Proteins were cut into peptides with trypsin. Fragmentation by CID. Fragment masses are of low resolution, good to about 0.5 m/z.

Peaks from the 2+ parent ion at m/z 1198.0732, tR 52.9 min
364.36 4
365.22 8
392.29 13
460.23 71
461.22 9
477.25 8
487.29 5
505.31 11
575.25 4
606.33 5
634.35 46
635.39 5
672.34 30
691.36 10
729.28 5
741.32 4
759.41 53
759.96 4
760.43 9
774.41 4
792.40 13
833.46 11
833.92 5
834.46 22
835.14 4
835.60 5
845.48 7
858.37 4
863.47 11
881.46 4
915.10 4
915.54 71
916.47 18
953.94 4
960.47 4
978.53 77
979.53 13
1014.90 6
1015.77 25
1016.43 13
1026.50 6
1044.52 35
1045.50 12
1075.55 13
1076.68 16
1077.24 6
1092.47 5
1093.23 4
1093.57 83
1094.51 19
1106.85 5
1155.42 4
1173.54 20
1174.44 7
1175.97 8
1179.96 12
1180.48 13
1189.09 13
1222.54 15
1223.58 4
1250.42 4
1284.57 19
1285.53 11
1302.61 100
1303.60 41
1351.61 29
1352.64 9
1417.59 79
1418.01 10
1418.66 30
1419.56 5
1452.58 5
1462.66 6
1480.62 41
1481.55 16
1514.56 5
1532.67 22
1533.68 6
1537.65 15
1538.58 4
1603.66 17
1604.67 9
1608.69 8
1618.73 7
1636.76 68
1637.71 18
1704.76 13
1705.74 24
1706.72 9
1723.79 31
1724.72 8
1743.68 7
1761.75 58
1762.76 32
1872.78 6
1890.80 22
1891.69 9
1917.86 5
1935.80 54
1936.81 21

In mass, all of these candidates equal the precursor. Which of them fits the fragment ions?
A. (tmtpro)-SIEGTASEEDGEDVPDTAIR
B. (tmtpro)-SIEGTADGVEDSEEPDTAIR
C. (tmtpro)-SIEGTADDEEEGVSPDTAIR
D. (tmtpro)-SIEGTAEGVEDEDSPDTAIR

Answer C: (tmtpro)-SIEGTADDEEEGVSPDTAIR. Count the b and y ions that match: 18 for A, 19 for B, 31 for C and 19 for D.

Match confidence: confident, 99%
Fragment assignments:
y4	460.23
y5	575.25
y6	672.34
y7	759.41
y8	858.37
y9	915.54
y10	1044.52
y11	1173.54
y12	1302.61
y13	1417.59
y14	1532.67
y15	1603.66
y16	1704.76
y17	1761.75
y17 2+	881.46
y18	1890.80
b1	392.29
b2	505.31
b3	634.35
b4	691.36
b5	792.40
b6	863.47
b7	978.53
b8	1093.57
b9	1222.54
b10	1351.61
b11	1480.62
b12	1537.65
b13	1636.76
b14	1723.79
b16	1935.80
y7-H2O	741.32
y10-H2O	1026.50
y12-H2O	1284.57
y14-H2O	1514.56
y17-H2O	1743.68
y18-H2O	1872.78
b2-H2O	487.29
b5-H2O	774.41
b6-H2O	845.48
b7-H2O	960.47
b8-H2O	1075.55
b11-H2O	1462.66
b13-H2O	1618.73
b14-H2O	1705.74
b16-H2O	1917.86
a1	364.36
a2	477.25
a3	606.33
a11	1452.58
a13	1608.69
precursor-H2O 2+	1189.09
y4 isotope	461.22
b3 isotope	635.39
y9 isotope	916.47
b7 isotope	979.53
y10 isotope	1045.50
b8 isotope	1094.51
y11 isotope	1174.44
b9 isotope	1223.58
y12-H2O isotope	1285.53
y12 isotope	1303.60
b10 isotope	1352.64
b11 isotope	1481.55
y14 isotope	1533.68
b12 isotope	1538.58
y15 isotope	1604.67
b13 isotope	1637.71
b14-H2O isotope	1706.72
b14 isotope	1724.72
y17 isotope	1762.76
y18 isotope	1891.69
b16 isotope	1936.81